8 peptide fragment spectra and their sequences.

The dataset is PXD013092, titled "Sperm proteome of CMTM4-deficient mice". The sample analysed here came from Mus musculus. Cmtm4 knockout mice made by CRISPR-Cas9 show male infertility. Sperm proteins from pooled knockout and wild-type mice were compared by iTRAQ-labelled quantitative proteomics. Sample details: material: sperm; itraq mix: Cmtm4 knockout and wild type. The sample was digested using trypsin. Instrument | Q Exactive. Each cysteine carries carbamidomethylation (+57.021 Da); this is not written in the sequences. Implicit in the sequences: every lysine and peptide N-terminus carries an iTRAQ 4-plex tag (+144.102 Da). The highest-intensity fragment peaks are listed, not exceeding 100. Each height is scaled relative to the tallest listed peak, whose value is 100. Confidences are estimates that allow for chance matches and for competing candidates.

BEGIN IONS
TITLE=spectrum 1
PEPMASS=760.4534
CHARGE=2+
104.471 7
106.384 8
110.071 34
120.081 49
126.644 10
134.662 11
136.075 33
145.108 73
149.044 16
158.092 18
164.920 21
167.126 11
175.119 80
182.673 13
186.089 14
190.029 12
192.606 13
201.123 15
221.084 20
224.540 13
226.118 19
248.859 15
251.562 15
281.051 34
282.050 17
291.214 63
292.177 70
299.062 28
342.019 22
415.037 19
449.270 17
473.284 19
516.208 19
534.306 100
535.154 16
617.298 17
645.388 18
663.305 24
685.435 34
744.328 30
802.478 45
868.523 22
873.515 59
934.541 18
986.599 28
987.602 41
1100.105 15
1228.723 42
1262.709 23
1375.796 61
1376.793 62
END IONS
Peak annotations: 120.081 (imm. F) | 145.108 (cleaved tag) | 158.092 (y1-NH3) | 175.119 (y1) | 292.177 (b1) | 534.306 (b3) | 802.478 (y8) | 873.515 (y9) | 986.599 (y10) | 1228.723 (y12)
Leading candidate: FLELAGLSSLVAR (confidence 90%)

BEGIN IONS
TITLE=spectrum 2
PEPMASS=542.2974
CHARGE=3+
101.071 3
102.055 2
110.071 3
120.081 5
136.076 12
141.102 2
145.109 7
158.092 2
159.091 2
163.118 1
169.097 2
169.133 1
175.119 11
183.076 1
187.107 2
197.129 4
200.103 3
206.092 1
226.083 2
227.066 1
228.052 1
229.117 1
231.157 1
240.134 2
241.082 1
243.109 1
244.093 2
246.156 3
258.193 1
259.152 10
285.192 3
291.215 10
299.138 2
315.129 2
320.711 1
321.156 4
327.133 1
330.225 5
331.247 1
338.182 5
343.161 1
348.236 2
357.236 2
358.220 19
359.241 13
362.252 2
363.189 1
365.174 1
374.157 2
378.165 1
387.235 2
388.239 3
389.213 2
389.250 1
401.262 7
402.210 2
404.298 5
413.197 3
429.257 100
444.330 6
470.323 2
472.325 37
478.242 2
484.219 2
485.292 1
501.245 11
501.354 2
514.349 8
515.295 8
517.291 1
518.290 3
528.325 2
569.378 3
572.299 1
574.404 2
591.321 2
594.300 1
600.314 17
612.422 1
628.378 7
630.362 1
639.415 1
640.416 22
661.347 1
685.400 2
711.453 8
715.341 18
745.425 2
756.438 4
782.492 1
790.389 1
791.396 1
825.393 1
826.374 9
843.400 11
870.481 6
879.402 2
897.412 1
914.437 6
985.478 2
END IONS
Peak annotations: 101.071 (imm. Q) | 136.076 (imm. Y) | 141.102 (int(PA-CO)) | 145.109 (cleaved tag) | 158.092 (y1-NH3) | 169.097 (int(PA)) | 175.119 (y1) | 200.103 (int(AQ)) | 240.134 (int(PAA)) | 244.093 (int(QD)) | 246.156 (b1) | 299.138 (int(YY-CO)) | 315.129 (int(AQD)) | 321.156 (y2-NH3) | 327.133 (int(YY)) | 331.247 (a2) | 338.182 (y2) | 343.161 (int(QDV)) | 359.241 (b2) | 378.165 (int(DVY)) | 413.197 (y6-H2O++) | 444.330 (a3) | 472.325 (b3) | 484.219 (y3-NH3) | 501.245 (y3) | 569.378 (b4) | 600.314 (y4) | 612.422 (a5) | 640.416 (b5) | 711.453 (b6) | 715.341 (y5) | 782.492 (b7) | 825.393 (y6-H2O) | 826.374 (y6-NH3) | 843.400 (y6) | 897.412 (y7-NH3) | 914.437 (y7) | 985.478 (y8)
Leading candidate: TILPAAAQDVYYR (confidence 99%)

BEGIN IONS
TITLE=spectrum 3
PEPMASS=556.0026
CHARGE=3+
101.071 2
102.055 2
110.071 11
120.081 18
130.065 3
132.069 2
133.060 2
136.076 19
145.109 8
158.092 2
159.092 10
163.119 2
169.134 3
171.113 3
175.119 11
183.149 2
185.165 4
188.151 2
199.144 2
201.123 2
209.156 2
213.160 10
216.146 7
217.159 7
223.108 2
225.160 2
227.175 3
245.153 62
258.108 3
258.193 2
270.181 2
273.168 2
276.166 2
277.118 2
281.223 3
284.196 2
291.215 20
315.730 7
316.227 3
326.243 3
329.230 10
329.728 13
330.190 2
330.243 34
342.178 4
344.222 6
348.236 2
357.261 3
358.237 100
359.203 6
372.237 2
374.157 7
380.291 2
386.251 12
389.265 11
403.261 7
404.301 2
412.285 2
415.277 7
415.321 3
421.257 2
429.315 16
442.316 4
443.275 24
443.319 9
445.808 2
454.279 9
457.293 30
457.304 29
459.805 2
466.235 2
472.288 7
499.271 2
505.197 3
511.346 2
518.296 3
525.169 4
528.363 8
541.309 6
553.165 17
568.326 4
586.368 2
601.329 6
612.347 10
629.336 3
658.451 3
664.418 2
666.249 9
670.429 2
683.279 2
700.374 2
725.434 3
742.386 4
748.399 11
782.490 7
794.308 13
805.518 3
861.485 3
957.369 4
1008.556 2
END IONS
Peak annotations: 101.071 (imm. Q) | 102.055 (imm. E) | 120.081 (imm. F) | 145.109 (cleaved tag) | 158.092 (y1-NH3) | 175.119 (y1) | 209.156 (b1++) | 329.728 (b3++) | 342.178 (y3-NH3) | 359.203 (y3) | 403.261 (b4++) | 454.279 (y4-H2O) | 459.805 (b5++) | 472.288 (y4) | 601.329 (y5) | 658.451 (b3) | 748.399 (y6) | 805.518 (b4) | 861.485 (y7) | 1008.556 (y8)
Leading candidate: KLQFLFELPSR (confidence 90%)

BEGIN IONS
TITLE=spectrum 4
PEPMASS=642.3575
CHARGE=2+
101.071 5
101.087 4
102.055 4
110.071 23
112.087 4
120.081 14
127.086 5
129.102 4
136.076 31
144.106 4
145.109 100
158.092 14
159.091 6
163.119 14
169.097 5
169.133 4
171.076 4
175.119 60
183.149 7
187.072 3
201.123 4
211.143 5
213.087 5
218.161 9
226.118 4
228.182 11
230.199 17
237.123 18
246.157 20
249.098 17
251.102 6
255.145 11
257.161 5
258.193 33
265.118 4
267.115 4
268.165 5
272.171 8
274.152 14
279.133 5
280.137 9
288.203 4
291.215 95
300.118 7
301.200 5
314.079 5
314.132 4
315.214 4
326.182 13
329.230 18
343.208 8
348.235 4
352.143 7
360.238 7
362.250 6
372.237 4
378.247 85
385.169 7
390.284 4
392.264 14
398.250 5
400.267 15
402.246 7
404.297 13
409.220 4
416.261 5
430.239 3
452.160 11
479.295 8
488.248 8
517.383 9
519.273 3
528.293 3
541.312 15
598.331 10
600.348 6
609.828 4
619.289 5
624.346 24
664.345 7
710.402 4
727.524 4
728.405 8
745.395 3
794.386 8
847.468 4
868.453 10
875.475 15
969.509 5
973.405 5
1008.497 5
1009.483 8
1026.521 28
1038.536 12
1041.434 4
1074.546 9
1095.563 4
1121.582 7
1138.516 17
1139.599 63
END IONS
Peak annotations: 112.087 (imm. R-NH3) | 136.076 (imm. Y) | 145.109 (cleaved tag) | 158.092 (y1-NH3) | 175.119 (y1) | 230.199 (a1) | 257.161 (y2-NH3) | 258.193 (b1) | 315.214 (b2) | 398.250 (b3-H2O) | 416.261 (b3) | 847.468 (b8) | 868.453 (y8) | 969.509 (y9) | 1008.497 (y10-H2O) | 1009.483 (y10-NH3) | 1026.521 (y10)
Leading candidate: LGTSLSSGYVR (confidence 98%)

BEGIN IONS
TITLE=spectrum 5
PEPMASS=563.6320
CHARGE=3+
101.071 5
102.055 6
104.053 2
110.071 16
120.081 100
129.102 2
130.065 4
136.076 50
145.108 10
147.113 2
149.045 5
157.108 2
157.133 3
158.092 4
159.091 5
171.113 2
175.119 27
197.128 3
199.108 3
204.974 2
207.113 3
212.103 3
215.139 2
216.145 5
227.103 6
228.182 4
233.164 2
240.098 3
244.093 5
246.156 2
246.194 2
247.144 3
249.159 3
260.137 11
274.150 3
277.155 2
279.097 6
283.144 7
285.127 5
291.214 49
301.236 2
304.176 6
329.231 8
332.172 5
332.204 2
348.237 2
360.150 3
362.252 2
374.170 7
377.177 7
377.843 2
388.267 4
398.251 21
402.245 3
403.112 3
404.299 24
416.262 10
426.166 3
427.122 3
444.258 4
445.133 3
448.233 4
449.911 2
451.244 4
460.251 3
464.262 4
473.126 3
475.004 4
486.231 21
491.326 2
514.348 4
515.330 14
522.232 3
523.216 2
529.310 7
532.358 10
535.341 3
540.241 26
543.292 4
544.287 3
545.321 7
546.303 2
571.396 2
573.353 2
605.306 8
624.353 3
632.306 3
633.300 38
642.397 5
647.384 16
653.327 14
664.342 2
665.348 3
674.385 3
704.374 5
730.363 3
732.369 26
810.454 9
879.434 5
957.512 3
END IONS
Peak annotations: 101.071 (imm. Q) | 102.055 (imm. E) | 120.081 (imm. F) | 136.076 (imm. Y) | 145.108 (cleaved tag) | 199.108 (int(PE-CO)) | 227.103 (int(PE)) | 244.093 (int(DQ)) | 247.144 (int(FV)) | 260.137 (b1) | 279.097 (int(YD)) | 291.214 (y1) | 374.170 (int(PEF)) | 404.299 (y2) | 426.166 (int(FYD)) | 486.231 (b3) | 514.348 (y3-H2O) | 515.330 (y3-NH3) | 532.358 (y3) | 605.306 (a4) | 633.300 (b4) | 647.384 (y4) | 704.374 (a5) | 732.369 (b5) | 810.454 (y5) | 879.434 (b6) | 957.512 (y6)
Leading candidate: DPEFVFYDQLK (confidence 99%)

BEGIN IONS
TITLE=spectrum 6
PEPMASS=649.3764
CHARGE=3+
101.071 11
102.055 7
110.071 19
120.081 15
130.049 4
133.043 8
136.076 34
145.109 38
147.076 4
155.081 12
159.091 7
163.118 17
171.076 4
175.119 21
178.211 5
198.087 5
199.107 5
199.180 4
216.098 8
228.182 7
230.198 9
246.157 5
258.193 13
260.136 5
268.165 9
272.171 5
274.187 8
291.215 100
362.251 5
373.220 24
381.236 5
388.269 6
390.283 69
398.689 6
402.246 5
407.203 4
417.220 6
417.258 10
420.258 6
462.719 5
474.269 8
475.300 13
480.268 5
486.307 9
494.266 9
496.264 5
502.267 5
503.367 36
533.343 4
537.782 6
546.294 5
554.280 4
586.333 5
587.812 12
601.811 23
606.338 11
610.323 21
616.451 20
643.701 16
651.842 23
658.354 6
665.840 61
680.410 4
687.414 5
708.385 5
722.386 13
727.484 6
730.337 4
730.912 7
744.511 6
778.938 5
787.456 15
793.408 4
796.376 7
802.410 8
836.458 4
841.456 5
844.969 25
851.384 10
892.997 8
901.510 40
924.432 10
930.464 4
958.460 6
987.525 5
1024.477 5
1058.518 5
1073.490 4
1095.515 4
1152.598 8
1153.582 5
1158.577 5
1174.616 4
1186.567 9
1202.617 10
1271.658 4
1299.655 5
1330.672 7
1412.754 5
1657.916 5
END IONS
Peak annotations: 101.071 (imm. Q) | 102.055 (imm. E) | 145.109 (cleaved tag) | 198.087 (int(SQ-H2O)) | 216.098 (int(SQ)) | 230.198 (a1) | 258.193 (b1) | 274.187 (y1-NH3) | 291.215 (y1) | 373.220 (b2) | 390.283 (y2) | 486.307 (b3) | 494.266 (b7++) | 503.367 (y3) | 537.782 (b8++) | 601.811 (b9++) | 616.451 (y4) | 643.701 (prec-NH3+++) | 665.840 (b10++) | 722.386 (b11++) | 727.484 (y5-NH3) | 730.912 (y11++) | 744.511 (y5) | 787.456 (y12++) | 836.458 (y13-NH3++) | 841.456 (b6-NH3) | 844.969 (y13++) | 987.525 (b7) | 1174.616 (a9) | 1202.617 (b9) | 1330.672 (b10)
Leading candidate: LDISREESQQLIVK (confidence 99%)

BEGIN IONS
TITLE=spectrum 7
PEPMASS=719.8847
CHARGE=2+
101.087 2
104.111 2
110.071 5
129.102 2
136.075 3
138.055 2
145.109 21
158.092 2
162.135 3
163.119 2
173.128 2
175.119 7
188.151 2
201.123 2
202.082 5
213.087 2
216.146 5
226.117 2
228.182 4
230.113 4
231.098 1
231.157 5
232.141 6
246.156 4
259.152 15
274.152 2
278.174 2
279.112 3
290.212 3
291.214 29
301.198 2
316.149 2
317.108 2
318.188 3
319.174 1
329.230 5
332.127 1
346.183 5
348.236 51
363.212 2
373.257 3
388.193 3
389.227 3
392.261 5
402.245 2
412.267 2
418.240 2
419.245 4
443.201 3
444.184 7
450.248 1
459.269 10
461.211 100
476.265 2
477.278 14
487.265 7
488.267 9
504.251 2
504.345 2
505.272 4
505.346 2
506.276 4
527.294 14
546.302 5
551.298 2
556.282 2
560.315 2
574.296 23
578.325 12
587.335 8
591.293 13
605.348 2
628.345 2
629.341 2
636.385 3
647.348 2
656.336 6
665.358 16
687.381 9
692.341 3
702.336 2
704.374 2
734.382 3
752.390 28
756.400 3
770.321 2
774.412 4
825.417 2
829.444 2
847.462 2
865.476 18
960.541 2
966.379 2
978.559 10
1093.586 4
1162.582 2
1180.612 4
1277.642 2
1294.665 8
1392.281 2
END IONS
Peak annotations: 145.109 (cleaved tag) | 173.128 (int(LS-CO)) | 201.123 (int(LS)) | 213.087 (int(TE-H2O)) | 231.098 (int(TE)) | 231.157 (a1) | 259.152 (b1) | 291.214 (y1) | 316.149 (int(SDI)) | 318.188 (a2) | 346.183 (b2) | 348.236 (y2) | 443.201 (b3-H2O) | 444.184 (b3-NH3) | 459.269 (y3-H2O) | 461.211 (b3) | 477.278 (y3) | 546.302 (a4) | 556.282 (b4-H2O) | 560.315 (y4-H2O) | 574.296 (b4) | 578.325 (y4) | 647.348 (y5-H2O) | 665.358 (y5) | 687.381 (b5) | 734.382 (y6-H2O) | 752.390 (y6) | 756.400 (b6-H2O) | 774.412 (b6) | 847.462 (y7-H2O) | 865.476 (y7) | 960.541 (y8-H2O) | 978.559 (y8) | 1093.586 (y9) | 1180.612 (y10)
Leading candidate: NSDILSSTEGK (confidence 99%)

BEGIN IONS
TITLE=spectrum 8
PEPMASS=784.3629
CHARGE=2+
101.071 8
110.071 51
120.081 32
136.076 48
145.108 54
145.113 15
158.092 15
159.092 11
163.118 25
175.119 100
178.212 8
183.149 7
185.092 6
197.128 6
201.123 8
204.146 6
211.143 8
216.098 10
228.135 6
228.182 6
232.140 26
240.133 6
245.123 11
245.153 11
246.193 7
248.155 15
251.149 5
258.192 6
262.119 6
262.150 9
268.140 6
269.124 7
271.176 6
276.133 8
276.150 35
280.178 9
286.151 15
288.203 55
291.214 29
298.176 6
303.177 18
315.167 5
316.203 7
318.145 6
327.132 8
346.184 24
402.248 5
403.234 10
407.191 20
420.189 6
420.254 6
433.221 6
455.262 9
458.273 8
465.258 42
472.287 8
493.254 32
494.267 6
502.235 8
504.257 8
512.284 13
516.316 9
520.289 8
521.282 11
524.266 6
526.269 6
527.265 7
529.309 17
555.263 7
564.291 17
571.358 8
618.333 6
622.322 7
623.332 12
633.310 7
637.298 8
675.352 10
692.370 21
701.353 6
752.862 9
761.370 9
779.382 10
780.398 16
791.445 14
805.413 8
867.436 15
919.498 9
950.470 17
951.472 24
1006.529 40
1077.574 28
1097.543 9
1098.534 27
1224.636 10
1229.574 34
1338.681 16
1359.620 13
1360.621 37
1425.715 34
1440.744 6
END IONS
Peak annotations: 101.071 (imm. Q) | 120.081 (imm. F) | 145.108 (cleaved tag) | 158.092 (y1-NH3) | 175.119 (y1) | 248.155 (a1) | 276.150 (b1) | 286.151 (y2-NH3) | 303.177 (y2) | 407.191 (b2) | 433.221 (y3-NH3) | 504.257 (y4-NH3) | 521.282 (y4) | 526.269 (a3) | 637.298 (b4-CH4SO) | 675.352 (y6-H2O) | 780.398 (y7) | 867.436 (y8) | 950.470 (y9-CH4SO) | 1097.543 (y10-CH4SO)
Leading candidate: MMFM(ox)SSATAFQR (confidence 95%)